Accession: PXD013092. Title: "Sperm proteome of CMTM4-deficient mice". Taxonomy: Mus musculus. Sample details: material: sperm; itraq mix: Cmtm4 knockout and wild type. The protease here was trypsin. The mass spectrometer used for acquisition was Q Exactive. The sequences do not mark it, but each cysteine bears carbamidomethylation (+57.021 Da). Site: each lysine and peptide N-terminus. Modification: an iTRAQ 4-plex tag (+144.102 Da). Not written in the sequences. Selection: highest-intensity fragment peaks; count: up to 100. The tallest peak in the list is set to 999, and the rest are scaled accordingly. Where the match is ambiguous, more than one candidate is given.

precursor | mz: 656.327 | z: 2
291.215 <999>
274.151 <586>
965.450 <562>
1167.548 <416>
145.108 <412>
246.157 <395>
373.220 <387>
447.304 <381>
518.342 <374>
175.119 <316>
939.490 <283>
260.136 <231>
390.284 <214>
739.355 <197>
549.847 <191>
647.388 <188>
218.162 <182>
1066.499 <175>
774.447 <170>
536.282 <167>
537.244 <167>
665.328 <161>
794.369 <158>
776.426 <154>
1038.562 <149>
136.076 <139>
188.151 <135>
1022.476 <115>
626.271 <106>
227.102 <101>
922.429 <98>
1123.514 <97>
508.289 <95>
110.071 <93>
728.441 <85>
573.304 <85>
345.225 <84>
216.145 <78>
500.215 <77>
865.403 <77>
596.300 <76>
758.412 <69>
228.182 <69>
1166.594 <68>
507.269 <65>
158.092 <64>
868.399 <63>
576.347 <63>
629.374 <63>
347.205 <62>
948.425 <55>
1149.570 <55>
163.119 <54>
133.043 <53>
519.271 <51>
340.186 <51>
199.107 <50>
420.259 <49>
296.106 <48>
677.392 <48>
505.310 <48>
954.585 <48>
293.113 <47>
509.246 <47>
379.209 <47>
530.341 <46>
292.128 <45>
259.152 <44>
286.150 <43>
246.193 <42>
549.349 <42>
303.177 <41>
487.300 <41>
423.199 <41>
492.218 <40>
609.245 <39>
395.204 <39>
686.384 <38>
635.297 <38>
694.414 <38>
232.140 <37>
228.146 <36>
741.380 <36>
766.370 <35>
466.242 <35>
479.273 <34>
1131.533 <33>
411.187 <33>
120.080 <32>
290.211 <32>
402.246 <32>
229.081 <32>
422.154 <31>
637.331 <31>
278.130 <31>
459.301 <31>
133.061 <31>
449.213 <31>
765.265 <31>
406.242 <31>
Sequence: TTPEICYQR, 99%
Mods: only the fixed ones
Formula: C53[13C]3H90N15[15N]O18S
Calculated mass: 1310.6411 Da
Matched intensity: 27%
Bonds covered: 8 of 8
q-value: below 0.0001
Precursor neutral mass: 1310.639 Da
Residues whose order the peaks leave open: none
Labelled peaks: imm(C(cam)) at 133.043 | imm(Y) at 136.076 | whole tag at 145.108 | y1-NH3 at 158.092 | y1 at 175.119 | a1 at 218.162 | b1 at 246.157 | y2-NH3 at 286.150 | y2 at 303.177 | int. PEI at 340.186 | b2 at 347.205 | y3-NH3 at 449.213 | y3 at 466.242 | int. PEIC at 500.215 | b4 at 573.304 | y4-NH3 at 609.245 | y4 at 626.271 | b5 at 686.384 | y5 at 739.355 | y6 at 868.399 | y7-NH3 at 948.425 | y7 at 965.450 | y8 at 1066.499